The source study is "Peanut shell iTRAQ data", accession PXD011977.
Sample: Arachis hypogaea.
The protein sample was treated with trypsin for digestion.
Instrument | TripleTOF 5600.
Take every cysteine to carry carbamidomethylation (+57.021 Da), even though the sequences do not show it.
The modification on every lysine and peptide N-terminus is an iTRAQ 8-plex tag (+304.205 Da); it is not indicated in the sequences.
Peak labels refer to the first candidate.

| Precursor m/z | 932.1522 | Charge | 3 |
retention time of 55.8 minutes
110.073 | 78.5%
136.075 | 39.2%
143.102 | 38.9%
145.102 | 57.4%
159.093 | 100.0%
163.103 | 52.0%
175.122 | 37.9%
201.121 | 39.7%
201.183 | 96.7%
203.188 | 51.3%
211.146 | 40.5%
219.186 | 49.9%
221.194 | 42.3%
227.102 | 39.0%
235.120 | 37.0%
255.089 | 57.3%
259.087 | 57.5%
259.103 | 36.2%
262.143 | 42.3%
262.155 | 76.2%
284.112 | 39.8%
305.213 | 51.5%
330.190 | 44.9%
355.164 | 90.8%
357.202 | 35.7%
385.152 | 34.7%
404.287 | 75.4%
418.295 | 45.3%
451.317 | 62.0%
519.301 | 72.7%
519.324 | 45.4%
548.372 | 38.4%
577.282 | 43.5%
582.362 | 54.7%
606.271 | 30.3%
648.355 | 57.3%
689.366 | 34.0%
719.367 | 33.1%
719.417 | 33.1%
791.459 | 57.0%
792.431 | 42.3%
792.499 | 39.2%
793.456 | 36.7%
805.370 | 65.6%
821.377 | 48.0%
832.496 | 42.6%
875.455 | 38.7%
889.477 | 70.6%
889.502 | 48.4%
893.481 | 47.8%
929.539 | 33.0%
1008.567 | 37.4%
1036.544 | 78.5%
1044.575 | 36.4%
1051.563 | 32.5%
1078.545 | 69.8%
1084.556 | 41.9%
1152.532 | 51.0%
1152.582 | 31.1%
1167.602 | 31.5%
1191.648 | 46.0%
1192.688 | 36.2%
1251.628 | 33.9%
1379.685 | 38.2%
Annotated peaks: 110.07 is imm(H) | 1036.54 is b7 | 404.29 is b1 | 519.30 is b2 | 451.32 is y1 | 648.36 is b3 | 582.36 is y2 | 305.21 is intact tag | 889.50 is b6 | 832.50 is b5 | 792.50 is y4 | 1008.57 is a7 | 1044.58 is y6 | 719.37 is b4 | 929.54 is y5 | 1167.60 is b8
Proposed sequence: VDEALGFMAAAGLTVDHPIMK (prob. 99%)
Mods: only the fixed ones
Molecular formula: C111[13C]14H204N30[15N]2O35S2
Precursor error: -24.0 ppm
Bonds covered: 13 of 20
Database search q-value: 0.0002
Observed mass: 2793.435 Da
Apparently also in the isolation window: SATLDTWLPEQVAFIQSMGNER/3 at m/z 933.13, with 175.12 is y1 | 606.27 is y5 | 792.43 is b5 | 893.48 is b6 | 1152.53 is y10 | 1251.63 is y11 | 1379.69 is y12